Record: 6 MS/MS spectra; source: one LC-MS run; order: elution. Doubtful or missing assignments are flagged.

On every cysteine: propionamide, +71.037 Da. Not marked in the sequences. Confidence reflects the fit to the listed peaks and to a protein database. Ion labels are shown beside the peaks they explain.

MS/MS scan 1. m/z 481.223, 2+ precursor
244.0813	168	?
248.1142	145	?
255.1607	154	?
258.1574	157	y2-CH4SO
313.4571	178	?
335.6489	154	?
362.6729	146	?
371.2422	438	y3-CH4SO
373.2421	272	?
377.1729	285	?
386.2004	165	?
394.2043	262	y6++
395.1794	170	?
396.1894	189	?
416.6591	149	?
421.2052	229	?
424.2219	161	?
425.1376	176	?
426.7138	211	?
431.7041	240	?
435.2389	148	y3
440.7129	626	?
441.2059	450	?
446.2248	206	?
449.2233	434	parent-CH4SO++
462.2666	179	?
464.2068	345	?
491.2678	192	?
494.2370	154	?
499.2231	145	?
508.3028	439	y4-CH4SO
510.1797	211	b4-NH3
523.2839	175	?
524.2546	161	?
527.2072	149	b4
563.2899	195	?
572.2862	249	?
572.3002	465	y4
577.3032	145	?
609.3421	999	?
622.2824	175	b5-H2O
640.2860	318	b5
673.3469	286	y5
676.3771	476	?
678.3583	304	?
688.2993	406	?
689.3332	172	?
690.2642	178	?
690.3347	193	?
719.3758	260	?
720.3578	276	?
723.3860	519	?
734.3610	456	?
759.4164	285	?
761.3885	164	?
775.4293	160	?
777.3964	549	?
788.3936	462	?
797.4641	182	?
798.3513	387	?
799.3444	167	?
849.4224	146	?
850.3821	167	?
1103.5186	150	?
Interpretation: CNTHLM[+15.9949]R
Certainty: very likely
Backbone bonds with an ion: 5 of 6
Organism: Homo sapiens
Residues whose order the peaks leave open: M6-R7

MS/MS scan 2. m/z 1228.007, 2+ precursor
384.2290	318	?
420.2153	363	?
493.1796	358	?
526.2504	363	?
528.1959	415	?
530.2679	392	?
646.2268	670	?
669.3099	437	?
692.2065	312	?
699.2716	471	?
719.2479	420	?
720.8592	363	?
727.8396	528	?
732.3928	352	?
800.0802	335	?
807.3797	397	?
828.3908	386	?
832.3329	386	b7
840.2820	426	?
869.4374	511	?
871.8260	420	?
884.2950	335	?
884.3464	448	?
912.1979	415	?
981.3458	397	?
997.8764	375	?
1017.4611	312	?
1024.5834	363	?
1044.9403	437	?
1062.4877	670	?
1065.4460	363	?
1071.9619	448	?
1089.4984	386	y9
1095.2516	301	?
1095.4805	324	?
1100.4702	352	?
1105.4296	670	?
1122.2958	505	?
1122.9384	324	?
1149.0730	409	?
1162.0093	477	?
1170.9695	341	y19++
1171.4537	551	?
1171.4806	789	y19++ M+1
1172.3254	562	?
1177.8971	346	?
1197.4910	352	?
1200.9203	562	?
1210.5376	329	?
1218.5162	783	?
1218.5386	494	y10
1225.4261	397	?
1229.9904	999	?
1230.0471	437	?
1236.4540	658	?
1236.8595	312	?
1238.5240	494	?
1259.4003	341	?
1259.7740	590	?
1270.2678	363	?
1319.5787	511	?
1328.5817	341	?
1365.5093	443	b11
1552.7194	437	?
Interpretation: IPGTCCDTCEEPECNDITAR via the M+1 peak
Certainty: toss-up

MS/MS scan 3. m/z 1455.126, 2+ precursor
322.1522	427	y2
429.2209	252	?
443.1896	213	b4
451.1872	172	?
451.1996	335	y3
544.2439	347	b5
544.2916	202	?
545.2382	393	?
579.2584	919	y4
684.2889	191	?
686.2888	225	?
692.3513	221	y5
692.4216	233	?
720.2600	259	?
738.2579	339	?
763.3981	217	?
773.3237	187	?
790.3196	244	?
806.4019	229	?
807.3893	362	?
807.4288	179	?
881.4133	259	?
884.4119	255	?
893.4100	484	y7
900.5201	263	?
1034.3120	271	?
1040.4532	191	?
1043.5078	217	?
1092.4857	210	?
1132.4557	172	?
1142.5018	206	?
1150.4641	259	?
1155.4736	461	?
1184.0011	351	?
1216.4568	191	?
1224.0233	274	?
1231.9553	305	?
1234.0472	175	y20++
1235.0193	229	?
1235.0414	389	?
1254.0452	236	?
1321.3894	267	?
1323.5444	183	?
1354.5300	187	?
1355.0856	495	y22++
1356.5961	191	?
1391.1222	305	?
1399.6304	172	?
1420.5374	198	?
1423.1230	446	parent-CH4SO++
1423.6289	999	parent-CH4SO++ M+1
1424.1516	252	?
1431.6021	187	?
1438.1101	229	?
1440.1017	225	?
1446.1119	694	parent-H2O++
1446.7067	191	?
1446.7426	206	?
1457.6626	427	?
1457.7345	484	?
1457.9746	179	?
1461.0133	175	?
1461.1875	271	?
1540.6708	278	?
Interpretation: EAQNTCAMLTTFNEIDM[+31.9898]SNIQEM[+15.9949]R
Certainty: long shot

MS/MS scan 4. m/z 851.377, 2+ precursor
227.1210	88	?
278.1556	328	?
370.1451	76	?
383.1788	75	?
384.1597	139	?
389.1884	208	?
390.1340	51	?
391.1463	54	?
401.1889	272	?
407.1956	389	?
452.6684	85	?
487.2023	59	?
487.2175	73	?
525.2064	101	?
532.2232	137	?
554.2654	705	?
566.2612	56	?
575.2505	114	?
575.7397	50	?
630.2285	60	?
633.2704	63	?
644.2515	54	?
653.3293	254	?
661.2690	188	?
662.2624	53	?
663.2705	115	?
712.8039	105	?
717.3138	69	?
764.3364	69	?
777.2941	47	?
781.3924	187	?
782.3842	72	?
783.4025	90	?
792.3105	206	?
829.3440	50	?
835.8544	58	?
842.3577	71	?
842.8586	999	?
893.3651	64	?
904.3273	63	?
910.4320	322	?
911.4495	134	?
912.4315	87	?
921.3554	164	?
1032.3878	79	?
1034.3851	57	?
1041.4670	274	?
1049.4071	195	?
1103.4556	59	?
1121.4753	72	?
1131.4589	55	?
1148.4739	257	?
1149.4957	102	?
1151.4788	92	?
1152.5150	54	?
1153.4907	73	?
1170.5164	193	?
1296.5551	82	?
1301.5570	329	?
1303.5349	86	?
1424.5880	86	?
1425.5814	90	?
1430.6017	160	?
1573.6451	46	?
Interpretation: unidentified

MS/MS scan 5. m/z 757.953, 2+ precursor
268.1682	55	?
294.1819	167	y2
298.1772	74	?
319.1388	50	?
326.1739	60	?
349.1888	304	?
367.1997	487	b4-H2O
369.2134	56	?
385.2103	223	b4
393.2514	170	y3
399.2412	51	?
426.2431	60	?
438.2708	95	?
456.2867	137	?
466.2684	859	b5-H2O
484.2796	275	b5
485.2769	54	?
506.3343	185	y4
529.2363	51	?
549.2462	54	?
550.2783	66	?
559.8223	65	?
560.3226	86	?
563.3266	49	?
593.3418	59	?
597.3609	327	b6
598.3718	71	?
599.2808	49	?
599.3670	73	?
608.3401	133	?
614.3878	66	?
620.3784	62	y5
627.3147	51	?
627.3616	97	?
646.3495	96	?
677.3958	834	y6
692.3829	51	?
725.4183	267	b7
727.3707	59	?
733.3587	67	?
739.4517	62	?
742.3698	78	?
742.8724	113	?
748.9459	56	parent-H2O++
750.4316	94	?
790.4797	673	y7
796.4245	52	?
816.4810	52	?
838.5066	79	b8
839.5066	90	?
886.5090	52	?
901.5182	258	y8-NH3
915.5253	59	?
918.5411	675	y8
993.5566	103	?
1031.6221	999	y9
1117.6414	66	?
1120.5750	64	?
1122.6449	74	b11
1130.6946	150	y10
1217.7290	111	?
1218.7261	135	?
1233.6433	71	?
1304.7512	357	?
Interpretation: [+27.9949]-VISGVLQLGNIVFK
Certainty: toss-up
Could also be: [+27.9949]-VIGSVLQLGNIVFK - toss-up

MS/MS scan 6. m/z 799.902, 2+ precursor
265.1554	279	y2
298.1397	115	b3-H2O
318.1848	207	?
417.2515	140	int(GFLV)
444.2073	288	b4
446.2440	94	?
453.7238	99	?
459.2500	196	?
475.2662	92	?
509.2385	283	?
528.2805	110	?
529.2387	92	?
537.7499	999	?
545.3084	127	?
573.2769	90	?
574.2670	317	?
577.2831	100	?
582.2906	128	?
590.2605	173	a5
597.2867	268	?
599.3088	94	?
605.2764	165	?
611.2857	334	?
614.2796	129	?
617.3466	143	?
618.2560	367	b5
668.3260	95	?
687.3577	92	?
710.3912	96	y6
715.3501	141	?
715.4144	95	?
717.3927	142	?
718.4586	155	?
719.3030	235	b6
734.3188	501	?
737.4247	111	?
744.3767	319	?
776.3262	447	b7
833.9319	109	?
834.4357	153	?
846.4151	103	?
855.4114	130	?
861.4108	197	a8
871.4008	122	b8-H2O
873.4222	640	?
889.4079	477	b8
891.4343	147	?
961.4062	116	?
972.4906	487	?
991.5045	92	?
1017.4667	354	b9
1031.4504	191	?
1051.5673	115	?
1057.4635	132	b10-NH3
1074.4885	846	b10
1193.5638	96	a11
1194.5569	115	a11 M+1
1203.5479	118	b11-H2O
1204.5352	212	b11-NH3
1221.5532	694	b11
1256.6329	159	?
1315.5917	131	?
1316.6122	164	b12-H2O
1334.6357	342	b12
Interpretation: LSDQCTGLQGFLVF
Certainty: near certain
Backbone bonds with an ion: 9 of 13
Organism: Homo sapiens
Residues whose order the peaks leave open: L1-Q4, V13-F14

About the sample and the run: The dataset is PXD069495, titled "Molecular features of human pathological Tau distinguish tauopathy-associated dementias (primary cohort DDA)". The sample derives from Homo sapiens. Sample details: material: cerebral cortex; clinical group: chronic traumatic encephalopathy; extract: sarkosyl-insoluble fraction. Proteolysis: trypsin. Instrument of acquisition: timsTOF Pro.